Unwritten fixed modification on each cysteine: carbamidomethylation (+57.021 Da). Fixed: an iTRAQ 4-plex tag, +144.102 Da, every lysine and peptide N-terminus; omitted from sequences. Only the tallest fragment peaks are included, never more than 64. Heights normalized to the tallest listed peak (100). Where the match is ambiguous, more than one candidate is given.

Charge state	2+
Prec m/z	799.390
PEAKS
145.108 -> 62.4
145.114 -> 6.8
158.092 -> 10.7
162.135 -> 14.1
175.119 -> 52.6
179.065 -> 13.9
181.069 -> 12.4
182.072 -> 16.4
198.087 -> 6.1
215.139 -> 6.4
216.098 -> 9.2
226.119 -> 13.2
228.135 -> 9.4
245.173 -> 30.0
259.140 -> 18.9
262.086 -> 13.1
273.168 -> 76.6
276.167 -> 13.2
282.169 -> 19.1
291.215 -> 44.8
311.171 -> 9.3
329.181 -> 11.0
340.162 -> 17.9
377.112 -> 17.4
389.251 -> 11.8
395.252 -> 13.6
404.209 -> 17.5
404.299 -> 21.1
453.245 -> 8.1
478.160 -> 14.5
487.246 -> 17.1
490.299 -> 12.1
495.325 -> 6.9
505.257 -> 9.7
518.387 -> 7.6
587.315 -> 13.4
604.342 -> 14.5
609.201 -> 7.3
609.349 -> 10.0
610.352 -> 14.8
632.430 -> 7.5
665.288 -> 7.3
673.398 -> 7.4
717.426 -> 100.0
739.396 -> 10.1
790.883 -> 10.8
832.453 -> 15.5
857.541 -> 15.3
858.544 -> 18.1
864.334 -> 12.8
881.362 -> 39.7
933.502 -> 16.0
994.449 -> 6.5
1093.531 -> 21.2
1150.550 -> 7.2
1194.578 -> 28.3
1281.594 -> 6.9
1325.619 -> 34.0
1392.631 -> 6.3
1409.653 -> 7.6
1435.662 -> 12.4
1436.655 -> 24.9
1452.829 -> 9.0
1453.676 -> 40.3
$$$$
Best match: QMTCTDINTLTR (confidence 0.99)
Monoisotopic mass: 1596.7722 Da; Intensity explained: 64%; Cleavages seen: 11 of 11
Matched peaks:
m/z 145.108: intact tag
m/z 158.092: y1-NH3
m/z 175.119: y1
m/z 198.087: int. NT-H2O
m/z 215.139: int. TL
m/z 216.098: int. NT
m/z 228.135: int. IN
m/z 245.173: a1
m/z 259.140: y2-NH3
m/z 262.086: int. TC
m/z 273.168: b1
m/z 276.167: y2
m/z 311.171: int. INT-H2O
m/z 329.181: int. INT
m/z 377.112: int. CTD
m/z 389.251: y3
m/z 404.209: b2
m/z 478.160: int. TCTD
m/z 487.246: b3-H2O
m/z 490.299: y4
m/z 505.257: b3
m/z 587.315: y5-NH3
m/z 604.342: y5
m/z 665.288: b4
m/z 717.426: y6
m/z 790.883: prec-NH3^2
m/z 832.453: y7
m/z 864.334: b6-NH3
m/z 881.362: b6
m/z 933.502: y8
m/z 994.449: b7
m/z 1093.531: y9
m/z 1194.578: y10
m/z 1325.619: y11

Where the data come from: The sample analysed here came from Mus musculus. Experimental condition: material: sperm; itraq mix: Cmtm4 knockout and wild type. Peptides were generated by digestion with trypsin. Spectra were acquired on Q Exactive.